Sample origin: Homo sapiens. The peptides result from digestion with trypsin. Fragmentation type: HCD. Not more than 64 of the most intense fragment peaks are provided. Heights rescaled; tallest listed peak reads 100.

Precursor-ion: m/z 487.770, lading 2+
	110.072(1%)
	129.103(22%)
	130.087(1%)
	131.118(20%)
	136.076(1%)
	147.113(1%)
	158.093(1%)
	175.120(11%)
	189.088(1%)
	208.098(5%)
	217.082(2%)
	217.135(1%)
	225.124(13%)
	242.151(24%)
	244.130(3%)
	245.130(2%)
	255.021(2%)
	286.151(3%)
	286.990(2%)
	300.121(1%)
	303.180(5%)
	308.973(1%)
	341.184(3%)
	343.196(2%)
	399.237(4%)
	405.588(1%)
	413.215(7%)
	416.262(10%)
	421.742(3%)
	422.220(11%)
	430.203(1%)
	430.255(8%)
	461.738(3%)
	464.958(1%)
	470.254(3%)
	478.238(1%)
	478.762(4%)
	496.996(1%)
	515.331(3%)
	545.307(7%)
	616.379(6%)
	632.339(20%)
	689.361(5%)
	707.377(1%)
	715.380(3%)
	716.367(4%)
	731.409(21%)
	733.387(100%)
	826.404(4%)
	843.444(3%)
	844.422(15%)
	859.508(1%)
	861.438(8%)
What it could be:
1. LQTSQ(+0.98)LQR | high, 99%
Mods: deamidation on Q5
Calculated monoisotopic mass: 973.5193 Da
Matched intensity: 62%
Protein match: Trafficking protein particle complex subunit 13 (TRAPPC13, A5PLN9)
Labelled peaks: y1-NH3 at 158.093; y1 at 175.120; TS internal at 189.088; SQ(+0.98) internal at 217.082; b2-NH3 at 225.124; b2 at 242.151; y2-NH3 at 286.151; y2 at 303.180; b3 at 343.196; y3-NH3 at 399.237; y3 at 416.262; y7-H2O 2+ at 422.220; precursor-H2O 2+ at 478.762; y4 at 545.307; y5 at 632.339; y6-H2O at 715.380; y6-NH3 at 716.367; y6 at 733.387; y7-NH3 at 844.422